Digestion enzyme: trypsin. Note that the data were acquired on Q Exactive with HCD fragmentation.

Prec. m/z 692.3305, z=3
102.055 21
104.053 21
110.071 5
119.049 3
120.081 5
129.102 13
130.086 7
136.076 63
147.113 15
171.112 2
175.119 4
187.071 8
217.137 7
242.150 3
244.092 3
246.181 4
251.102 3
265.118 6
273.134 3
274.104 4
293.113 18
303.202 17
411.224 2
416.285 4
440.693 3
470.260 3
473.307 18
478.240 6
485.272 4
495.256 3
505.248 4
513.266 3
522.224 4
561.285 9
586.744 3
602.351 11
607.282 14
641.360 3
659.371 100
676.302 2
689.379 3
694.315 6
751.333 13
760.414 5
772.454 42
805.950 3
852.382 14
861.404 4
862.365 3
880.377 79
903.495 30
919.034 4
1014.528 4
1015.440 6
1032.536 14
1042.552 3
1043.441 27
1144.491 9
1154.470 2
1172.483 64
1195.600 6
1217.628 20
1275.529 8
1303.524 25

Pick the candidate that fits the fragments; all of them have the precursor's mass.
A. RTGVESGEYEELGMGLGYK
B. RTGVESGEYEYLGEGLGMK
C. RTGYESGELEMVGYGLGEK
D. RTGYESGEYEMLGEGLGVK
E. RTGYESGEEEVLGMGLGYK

Choice D (RTGYESGEYEMLGEGLGVK). The matched b and y ions number 1 for A, 1 for B, 8 for C, 22 for D and 8 for E.

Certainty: very strong, 99%
What each peak is:
imm(E): 102.06
imm(M): 104.05
y1-H2O: 129.10
y1-NH3: 130.09
imm(Y): 136.08
y1: 147.11
int(LG): 171.11
int(GE): 187.07
int(GEG): 244.09
y2: 246.18
int(YE-CO): 265.12
int(ESG): 274.10
int(YE): 293.11
y3: 303.20
y4: 416.29
b8^2: 440.69
y5: 473.31
b4: 478.24
b9^2: 522.22
b10^2: 586.74
y6: 602.35
b5: 607.28
y7-H2O: 641.36
y7: 659.37
b6-H2O: 676.30
b6: 694.32
b7: 751.33
y8: 772.45
a8: 852.38
b8-H2O: 862.37
b8: 880.38
y9: 903.50
y10-H2O: 1014.53
a9: 1015.44
y10: 1032.54
b9: 1043.44
a10: 1144.49
b10-H2O: 1154.47
b10: 1172.48
y11: 1195.60
a11: 1275.53
b11: 1303.52